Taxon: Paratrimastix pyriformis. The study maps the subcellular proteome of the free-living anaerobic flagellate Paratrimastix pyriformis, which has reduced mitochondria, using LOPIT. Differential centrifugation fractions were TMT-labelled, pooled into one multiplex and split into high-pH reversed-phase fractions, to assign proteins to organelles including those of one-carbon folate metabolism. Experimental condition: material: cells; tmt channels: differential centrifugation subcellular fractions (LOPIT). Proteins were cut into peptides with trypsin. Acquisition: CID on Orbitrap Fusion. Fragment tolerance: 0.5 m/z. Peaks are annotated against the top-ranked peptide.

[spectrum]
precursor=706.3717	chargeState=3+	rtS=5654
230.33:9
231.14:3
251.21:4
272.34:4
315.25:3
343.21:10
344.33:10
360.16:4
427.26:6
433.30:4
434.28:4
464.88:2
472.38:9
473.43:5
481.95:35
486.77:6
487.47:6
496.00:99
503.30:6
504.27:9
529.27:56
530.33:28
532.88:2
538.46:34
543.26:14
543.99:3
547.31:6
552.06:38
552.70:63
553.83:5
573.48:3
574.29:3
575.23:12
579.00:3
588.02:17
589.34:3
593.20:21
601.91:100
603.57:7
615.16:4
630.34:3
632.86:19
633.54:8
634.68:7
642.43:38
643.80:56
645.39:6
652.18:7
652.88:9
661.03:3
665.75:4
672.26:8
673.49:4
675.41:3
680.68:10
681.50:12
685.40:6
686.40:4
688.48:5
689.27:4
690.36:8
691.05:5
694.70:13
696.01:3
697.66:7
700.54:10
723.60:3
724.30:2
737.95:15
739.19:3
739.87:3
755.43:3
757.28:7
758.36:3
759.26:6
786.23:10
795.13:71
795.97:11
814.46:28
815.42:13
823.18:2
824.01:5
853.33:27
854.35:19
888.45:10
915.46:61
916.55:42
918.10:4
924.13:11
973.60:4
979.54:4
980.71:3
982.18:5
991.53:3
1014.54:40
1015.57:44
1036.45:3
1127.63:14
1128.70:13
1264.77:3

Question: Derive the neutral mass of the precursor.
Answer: 2116.093 Da, found by subtracting 1.00728 from the m/z and multiplying the difference by 3.

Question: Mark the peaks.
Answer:
* 315.25 = a1
* 343.21 = y3 or b1
* 427.26 = b5 2+
* 472.38 = b2
* 496.00 = b6 2+
* 529.27 = y4
* 552.70 = b7 2+
* 601.91 = b8 2+
* 632.86 = y11 2+
* 680.68 = b10 2+
* 690.36 = y12 2+
* 700.54 = prec-H2O 3+
* 795.13 = b12 2+
* 814.46 = y7
* 815.42 = y7 isotope
* 853.33 = b5
* 854.35 = b5 isotope
* 915.46 = y8
* 916.55 = y8 isotope
* 1014.54 = y9
* 1127.63 = y10
* 1264.77 = y11

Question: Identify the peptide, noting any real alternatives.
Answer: (+229.16)-LEEHDHLVTGIDWAPR [secure]

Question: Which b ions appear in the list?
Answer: b2, b5, b6, b7, b8, b10 and b12.

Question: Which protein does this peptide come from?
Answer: Arp2/3 complex 41 kDa subunit (PAPYR_2099, A0ABQ8USK1), residues 63 to 78.

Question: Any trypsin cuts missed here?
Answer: No missed sites.